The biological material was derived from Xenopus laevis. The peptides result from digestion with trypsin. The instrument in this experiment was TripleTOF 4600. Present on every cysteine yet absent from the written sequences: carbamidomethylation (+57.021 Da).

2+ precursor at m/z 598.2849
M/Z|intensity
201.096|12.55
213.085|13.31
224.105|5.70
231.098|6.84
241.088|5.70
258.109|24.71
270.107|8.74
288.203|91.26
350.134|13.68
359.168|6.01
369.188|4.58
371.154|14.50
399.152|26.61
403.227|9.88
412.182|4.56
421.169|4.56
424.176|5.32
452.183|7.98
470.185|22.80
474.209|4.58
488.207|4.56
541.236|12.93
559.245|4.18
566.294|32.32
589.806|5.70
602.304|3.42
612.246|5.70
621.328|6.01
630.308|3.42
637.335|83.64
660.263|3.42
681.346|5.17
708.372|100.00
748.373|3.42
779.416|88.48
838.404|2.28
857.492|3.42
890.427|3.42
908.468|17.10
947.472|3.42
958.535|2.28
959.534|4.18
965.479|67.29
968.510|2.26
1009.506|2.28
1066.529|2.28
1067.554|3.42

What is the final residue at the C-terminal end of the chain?
Arginine, written R.

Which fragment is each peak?
288.203: y2 +IR
403.227: y3 +D
566.294: y4 +Y
637.335: y5 +A
708.372: y6 +A
779.416: y7 +A
908.468: y8 +E
965.479: y9 +G
1066.529: y10 +T
231.098: b2 +ET
488.207: b5 +GEA
559.245: b6 +A
890.427: y8-H2O
947.472: y9-H2O
213.085: b2-H2O
270.107: b3-H2O
399.152: b4-H2O
470.185: b5-H2O
541.236: b6-H2O
258.109: internal GEA

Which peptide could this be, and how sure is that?
1. ETGEAAAYDIR (prob. 99%)

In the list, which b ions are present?
b2, b5 and b6.

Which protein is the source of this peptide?
Dehydrogenase/reductase (SDR family) member 13 L homeolog (dhrs13.L, Q640J1), residues 71 to 81.

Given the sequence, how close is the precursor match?
Compared with the calculated m/z (598.2831), the error amounts to +3.0 ppm.